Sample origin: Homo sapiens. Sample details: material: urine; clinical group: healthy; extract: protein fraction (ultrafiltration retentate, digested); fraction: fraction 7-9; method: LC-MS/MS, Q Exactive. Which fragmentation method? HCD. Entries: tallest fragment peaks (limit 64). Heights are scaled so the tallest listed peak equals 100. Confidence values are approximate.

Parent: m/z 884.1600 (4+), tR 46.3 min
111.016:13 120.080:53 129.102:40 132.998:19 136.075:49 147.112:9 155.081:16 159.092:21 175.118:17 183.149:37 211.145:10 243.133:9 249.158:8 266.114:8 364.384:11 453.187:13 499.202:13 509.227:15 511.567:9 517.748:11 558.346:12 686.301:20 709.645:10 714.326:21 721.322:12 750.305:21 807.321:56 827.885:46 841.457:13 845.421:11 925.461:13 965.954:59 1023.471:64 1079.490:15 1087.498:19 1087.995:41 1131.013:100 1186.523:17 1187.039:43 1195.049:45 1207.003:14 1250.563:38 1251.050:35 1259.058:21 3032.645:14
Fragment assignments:
m/z 175.118: y1+
m/z 558.346: y4+
m/z 714.326: y11++
m/z 827.885: y13++
m/z 965.954: y15++
m/z 1023.471: y16++
m/z 1087.498: y17++
m/z 1131.013: y18++
m/z 1195.049: y19++
m/z 1259.058: y20++
m/z 750.305: b6+
m/z 807.321: b7+
m/z 509.227: b9++
m/z 1186.523: y19-NH3++
m/z 1250.563: y20-NH3++
m/z 686.301: b6-CH4SO+
m/z 155.081: internal GP
m/z 183.149: internal PL-CO
m/z 211.145: internal PL
m/z 120.080: immonium F
m/z 136.075: immonium Y
m/z 1087.995: y17++ iso1
What it could be:
1. M[+15.9949]RGC[+57.0215]TQGPLQQSQDYINLFC[+57.0215]ANMMDLNRR (0.90)
Modified residues: oxidation on M1, carbamidomethylation on C4 and carbamidomethylation on C20; Molecular formula: C144H233N47O47S5; Bonds covered: 12 of 28; Protein: UPF0764 protein C16orf89 (C16orf89, Q6UX73); Protein's organism: Homo sapiens; Measured neutral mass: 3532.611 Da; Order not fixed by the main ion series: M1-Q6, P8-L9, Y15-I16, N17-L18, F19-D25, L26-R28